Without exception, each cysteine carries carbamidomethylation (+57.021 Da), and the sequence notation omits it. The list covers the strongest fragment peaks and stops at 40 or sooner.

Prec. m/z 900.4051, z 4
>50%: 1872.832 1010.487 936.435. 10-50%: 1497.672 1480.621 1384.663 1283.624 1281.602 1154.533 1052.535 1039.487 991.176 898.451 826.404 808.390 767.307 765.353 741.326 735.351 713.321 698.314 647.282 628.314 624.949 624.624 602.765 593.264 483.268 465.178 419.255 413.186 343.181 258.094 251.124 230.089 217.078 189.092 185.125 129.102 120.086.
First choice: SEDGTEFEIRDAFMVPCTETGESLAIDDQAHK
Posterior probability: 0.90
Theoretical neutral mass: 3597.5876 Da | Cleavages seen: 8 of 31 | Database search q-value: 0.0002 | Order not fixed by the main ion series: S1-E2, D3-F13, M14-V15, P16-E19, G21-A25, Q29-K32
Peak identities: 483.268 = y4; 713.321 = y6; 826.404 = y7; 1283.624 = y12; 1384.663 = y13; 936.435 = y17(2+); 624.624 = y17(3+); 217.078 = b2; 1497.672 = b13; 129.102 = y1-H2O; 808.390 = y7-H2O; 1480.621 = b13-NH3; 465.178 = int(DAFM)

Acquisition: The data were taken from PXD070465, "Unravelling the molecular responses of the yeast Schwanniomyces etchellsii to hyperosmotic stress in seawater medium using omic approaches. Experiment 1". Experimental condition: organism: Schwanniomyces etchellsii; strain: CECT 11406; material: yeast cells. Digestion: trypsin. Recorded on TripleTOF 6600+.